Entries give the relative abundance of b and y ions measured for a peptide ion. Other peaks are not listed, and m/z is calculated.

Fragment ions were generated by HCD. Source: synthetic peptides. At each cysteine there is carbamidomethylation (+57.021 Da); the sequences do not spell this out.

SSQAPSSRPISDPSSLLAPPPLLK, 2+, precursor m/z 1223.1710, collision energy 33
147.1128 / 14 "y1"
260.1969 / 28 "y2"
303.1299 / 22 "b3"
374.1670 / 47 "b4"
470.3337 / 104 "y4"
567.3865 / 303 "y5"
664.4392 / 999 "y6"
735.4763 / 64 "y7"
742.8524 / 15 "b15 2+"
799.3945 / 26 "b16 2+"
801.3849 / 35 "b8"
848.5604 / 14 "y8"
855.9365 / 24 "b17 2+"
891.4550 / 15 "b18 2+"
988.5078 / 14 "b20 2+"
1011.5218 / 14 "b10"
1098.5538 / 11 "b11"
1213.5808 / 447 "b12"
1232.7612 / 74 "y12"
1597.7816 / 17 "b16"
1710.8657 / 42 "b17"
1781.9028 / 327 "b18"

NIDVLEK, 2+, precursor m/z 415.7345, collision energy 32
147.1128 / 452 "y1"
228.1343 / 137 "b2"
276.1554 / 497 "y2"
343.1612 / 51 "b3"
389.2395 / 549 "y3"
442.2296 / 12 "b4"
488.3079 / 339 "y4"
603.3348 / 999 "y5"
716.4189 / 108 "y6"

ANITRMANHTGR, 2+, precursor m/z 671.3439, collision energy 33
175.1190 / 999 "y1"
186.0873 / 594 "b2"
232.1404 / 187 "y2"
299.1714 / 161 "b3"
333.1881 / 193 "y3"
470.2470 / 190 "y4"
505.2534 / 189 "b9 2+"
555.7773 / 254 "b10 2+"
556.3202 / 214 "b5"
584.2880 / 354 "b11 2+"
584.2899 / 354 "y5"
655.3270 / 355 "y6"
786.3676 / 404 "y7"
872.4407 / 455 "b8"
1009.4996 / 170 "b9"
1167.5687 / 289 "b11"

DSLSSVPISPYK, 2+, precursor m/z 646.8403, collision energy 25
147.1128 / 31 "y1"
203.0663 / 82 "b2"
310.1761 / 11 "y2"
316.1503 / 98 "b3"
352.7025 / 14 "y6 2+"
402.2367 / 4 "y7 2+"
403.1823 / 139 "b4"
407.2289 / 137 "y3"
489.2687 / 3 "y9 2+"
490.2144 / 28 "b5"
494.2609 / 96 "y4"
545.8108 / 39 "y10 2+"
589.2828 / 66 "b6"
607.3450 / 10 "y5"
704.3978 / 999 "y6"
799.4196 / 7 "b8"
803.4662 / 137 "y7"
886.4517 / 7 "b9"
890.4982 / 232 "y8"
977.5302 / 352 "y9"
1090.6143 / 27 "y10"

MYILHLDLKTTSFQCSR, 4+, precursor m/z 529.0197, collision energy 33
175.1190 / 456 "y1"
262.1510 / 208 "y2"
295.1111 / 408 "b2"
408.1952 / 130 "b3"
422.1816 / 999 "y3"
531.5999 / 780 "y13 3+"
550.2402 / 855 "y4"
557.7691 / 213 "y9 2+"
569.2945 / 329 "y14 3+"
606.9892 / 323 "y15 3+"
661.3436 / 932 "y16 3+"
671.8246 / 310 "y11 2+"
697.3086 / 546 "y5"
728.3666 / 734 "y12 2+"
784.3406 / 478 "y6"
796.8961 / 663 "y13 2+"
853.4382 / 441 "y14 2+"
885.3883 / 476 "y7"
986.4360 / 488 "y8"

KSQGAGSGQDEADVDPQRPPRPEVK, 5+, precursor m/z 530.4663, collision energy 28
147.1128 / 131 "y1"
216.1343 / 65 "b2"
246.1812 / 278 "y2"
265.1401 / 37 "b6 2+"
337.1668 / 101 "b8 2+"
344.1928 / 99 "b3"
401.2143 / 163 "b4"
401.9034 / 461 "y10 3+"
440.2457 / 283 "y11 3+"
458.7096 / 145 "b10 2+"
472.2514 / 270 "b5"
473.2685 / 198 "y12 3+"
511.6108 / 419 "y13 3+"
529.2729 / 292 "b6"
535.2899 / 999 "y14 3+"
578.3041 / 254 "y15 3+"
602.3515 / 781 "y10 2+"
616.3049 / 371 "b7"
616.6464 / 815 "y16 3+"
659.3326 / 97 "y17 3+"
659.8649 / 301 "y11 2+"
673.3264 / 414 "b8"
678.3397 / 95 "y18 3+"
707.3504 / 62 "y19 3+"
709.3992 / 245 "y12 2+"
726.3575 / 156 "y20 3+"
766.9126 / 316 "y13 2+"
801.3849 / 173 "b9"
802.4312 / 549 "y14 2+"
916.4119 / 113 "b10"
924.4659 / 65 "y16 2+"

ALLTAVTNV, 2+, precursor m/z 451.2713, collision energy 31
118.0863 / 192 "y1"
185.1284 / 519 "b2"
470.2973 / 73 "b5"
717.4141 / 999 "y7"
784.4564 / 59 "b8"
830.4982 / 48 "y8"

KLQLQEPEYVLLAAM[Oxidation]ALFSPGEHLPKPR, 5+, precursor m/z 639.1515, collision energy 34
175.1190 / 56 "y1"
242.1863 / 33 "b2"
249.1634 / 19 "y4 2+"
272.1717 / 128 "y2"
306.1974 / 32 "b5 2+"
344.1979 / 71 "y9 3+"
370.2449 / 138 "b3"
370.7187 / 34 "b6 2+"
373.2086 / 13 "y10 3+"
374.2348 / 74 "y6 2+"
400.2667 / 31 "y3"
438.7561 / 31 "y7 2+"
467.2669 / 73 "y8 2+"
483.3289 / 144 "b4"
483.7664 / 36 "b8 2+"
497.3195 / 648 "y4"
515.7933 / 999 "y9 2+"
532.6169 / 56 "y14 3+"
556.2960 / 45 "y15 3+"
559.3093 / 585 "y10 2+"
565.2980 / 95 "b9 2+"
579.9750 / 17 "y16 3+"
610.4035 / 134 "y5"
611.3875 / 183 "b5"
614.8323 / 90 "b10 2+"
617.6697 / 50 "y17 3+"
632.8435 / 662 "y11 2+"
671.3743 / 75 "b11 2+"
688.3872 / 14 "y19 3+"
689.3855 / 260 "y12 2+"
724.9041 / 284 "y13 2+"
727.9163 / 46 "b12 2+"
740.4301 / 332 "b6"
747.4624 / 95 "y6"
763.4349 / 42 "b13 2+"
798.4218 / 107 "y14 2+"
833.9403 / 85 "y15 2+"
869.4589 / 124 "y16 2+"
926.0009 / 49 "y17 2+"
933.5265 / 50 "y8"
966.5255 / 262 "b8"
982.5430 / 27 "y18 2+"
1030.5792 / 180 "y9"
1117.6113 / 108 "y10"
1129.5887 / 135 "b9"
1228.6572 / 82 "b10"
1264.6797 / 69 "y11"
1341.7413 / 25 "b11"
1377.7638 / 18 "y12"
1448.8009 / 11 "y13"

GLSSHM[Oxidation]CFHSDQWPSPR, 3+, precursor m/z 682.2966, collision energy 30
171.1128 / 332 "b2"
175.1190 / 74 "y1"
258.1448 / 171 "b3"
272.1717 / 65 "y2"
359.2037 / 54 "y3"
456.2565 / 999 "y4"
537.2182 / 124 "b9 2+"
555.2598 / 176 "y9 2+"
629.2712 / 45 "b6"
638.2477 / 150 "b11 2+"
642.3358 / 468 "y5"
702.2770 / 195 "b12 2+"
708.8093 / 140 "y11 2+"
770.3944 / 394 "y6"
782.3270 / 231 "y12 2+"
850.8564 / 215 "y13 2+"
885.4213 / 298 "y7"
894.3725 / 74 "y14 2+"
936.3702 / 60 "b8"
937.8885 / 336 "y15 2+"
972.4534 / 553 "y8"
1109.5123 / 150 "y9"

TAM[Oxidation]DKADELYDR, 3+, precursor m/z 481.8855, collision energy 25
173.0921 / 229 "b2"
175.1190 / 69 "y1"
227.1082 / 27 "y3 2+"
283.6503 / 41 "y4 2+"
290.1459 / 60 "y2"
317.6469 / 5 "b6 2+"
320.1275 / 9 "b3"
375.1603 / 44 "b7 2+"
435.1544 / 9 "b4"
439.6816 / 56 "b8 2+"
453.2092 / 384 "y3"
496.2237 / 28 "b9 2+"
505.2511 / 54 "y8 2+"
562.7646 / 132 "y9 2+"
566.2933 / 145 "y4"
634.2865 / 13 "b6"
636.2823 / 999 "y10 2+"
671.8008 / 298 "y11 2+"
695.3359 / 64 "y5"
749.3134 / 23 "b7"
810.3629 / 45 "y6"
878.3560 / 104 "b8"
881.4000 / 49 "y7"
991.4401 / 16 "b9"
1009.4949 / 6 "y8"
1124.5219 / 8 "y9"

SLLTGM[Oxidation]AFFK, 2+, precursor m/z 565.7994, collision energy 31
147.1128 / 183 "y1"
201.1234 / 999 "b2"
294.1812 / 117 "y2"
314.2074 / 119 "b3"
409.1993 / 37 "y7 2+"
415.2551 / 66 "b4"
441.2496 / 67 "y3"
465.7413 / 135 "y8 2+"
512.2867 / 45 "y4"
659.3221 / 54 "y5"
716.3436 / 443 "y6"
817.3913 / 896 "y7"
930.4753 / 612 "y8"

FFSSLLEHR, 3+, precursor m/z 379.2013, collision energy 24
156.5926 / 26 "y2 2+"
175.1190 / 202 "y1"
221.1139 / 14 "y3 2+"
277.6559 / 126 "y4 2+"
295.1441 / 149 "b2"
312.1779 / 527 "y2"
334.1979 / 335 "y5 2+"
377.7140 / 316 "y6 2+"
382.1761 / 28 "b3"
421.2299 / 971 "y7 2+"
441.2205 / 778 "y3"
494.7642 / 440 "y8 2+"
554.3045 / 999 "y4"
582.2922 / 16 "b5"
667.3886 / 360 "y5"
754.4206 / 354 "y6"
824.4189 / 16 "b7"
841.4526 / 172 "y7"

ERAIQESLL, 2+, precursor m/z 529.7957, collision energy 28
132.1019 / 368 "y1"
245.1860 / 257 "y2"
286.1510 / 20 "b2"
299.6690 / 38 "b5 2+"
332.2180 / 31 "y3"
364.1903 / 85 "b6 2+"
407.7063 / 252 "b7 2+"
464.2484 / 21 "b8 2+"
470.2722 / 160 "b4"
589.3192 / 20 "y5"
598.3307 / 212 "b5"
727.3734 / 320 "b6"
814.4053 / 999 "b7"
927.4894 / 724 "b8"

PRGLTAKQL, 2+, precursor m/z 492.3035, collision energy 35
132.1019 / 64 "y1"
254.1611 / 87 "b2"
260.1605 / 108 "y2"
311.1826 / 18 "b3"
362.7269 / 69 "b7 2+"
388.2554 / 21 "y3"
424.2667 / 54 "b4"
426.7561 / 471 "b8 2+"
525.3143 / 138 "b5"
596.3515 / 541 "b6"
724.4464 / 999 "b7"